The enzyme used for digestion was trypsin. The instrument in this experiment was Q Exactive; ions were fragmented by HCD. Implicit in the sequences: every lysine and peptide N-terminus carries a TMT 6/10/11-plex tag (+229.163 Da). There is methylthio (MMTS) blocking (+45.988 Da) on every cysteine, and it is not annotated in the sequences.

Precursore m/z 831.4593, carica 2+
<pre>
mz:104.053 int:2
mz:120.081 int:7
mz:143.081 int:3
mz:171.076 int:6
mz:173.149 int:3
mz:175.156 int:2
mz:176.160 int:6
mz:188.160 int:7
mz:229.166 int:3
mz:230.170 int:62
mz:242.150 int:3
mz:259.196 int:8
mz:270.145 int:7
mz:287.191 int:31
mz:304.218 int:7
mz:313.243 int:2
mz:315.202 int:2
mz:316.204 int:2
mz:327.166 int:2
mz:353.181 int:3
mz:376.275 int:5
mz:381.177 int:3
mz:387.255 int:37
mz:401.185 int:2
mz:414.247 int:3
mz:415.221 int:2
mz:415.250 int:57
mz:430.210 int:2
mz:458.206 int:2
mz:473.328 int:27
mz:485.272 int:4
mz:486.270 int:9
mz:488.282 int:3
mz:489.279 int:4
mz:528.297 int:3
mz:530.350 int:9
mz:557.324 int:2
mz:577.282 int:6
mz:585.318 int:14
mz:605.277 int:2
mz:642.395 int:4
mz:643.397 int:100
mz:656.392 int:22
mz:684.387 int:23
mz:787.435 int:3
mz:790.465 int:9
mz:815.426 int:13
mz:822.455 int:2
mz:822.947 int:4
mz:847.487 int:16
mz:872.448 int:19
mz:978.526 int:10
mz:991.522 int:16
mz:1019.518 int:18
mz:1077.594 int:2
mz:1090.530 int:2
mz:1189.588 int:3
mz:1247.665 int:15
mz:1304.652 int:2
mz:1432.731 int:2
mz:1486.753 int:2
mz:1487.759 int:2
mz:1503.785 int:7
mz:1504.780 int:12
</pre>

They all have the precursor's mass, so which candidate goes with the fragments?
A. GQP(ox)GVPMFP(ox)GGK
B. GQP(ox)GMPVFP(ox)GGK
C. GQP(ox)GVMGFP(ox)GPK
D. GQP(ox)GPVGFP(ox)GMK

Choice C (GQP(ox)GVMGFP(ox)GPK).

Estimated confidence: probable, 90%
Fragment assignments: 104.053 [immonium M], 120.081 [immonium F], 143.081 [internal-P(ox)G-CO], 171.076 [internal-P(ox)G], 230.170 [cleaved tag], 259.196 [a1], 270.145 [internal-P(ox)GV], 287.191 [b1], 376.275 [y1], 387.255 [a2], 401.185 [internal-P(ox)GVM], 415.250 [b2], 458.206 [internal-P(ox)GVMG], 473.328 [y2], 528.297 [b3], 530.350 [y3], 557.324 [a4], 585.318 [b4], 605.277 [internal-P(ox)GVMGF], 643.397 [y4], 656.392 [a5], 684.387 [b5], 787.435 [a6], 790.465 [y5], 815.426 [b6], 822.455 [p-H2O^2], 822.947 [p-NH3^2], 847.487 [y6], 872.448 [b7], 978.526 [y7], 991.522 [a8], 1019.518 [b8], 1077.594 [y8], 1189.588 [b10], 1247.665 [y10]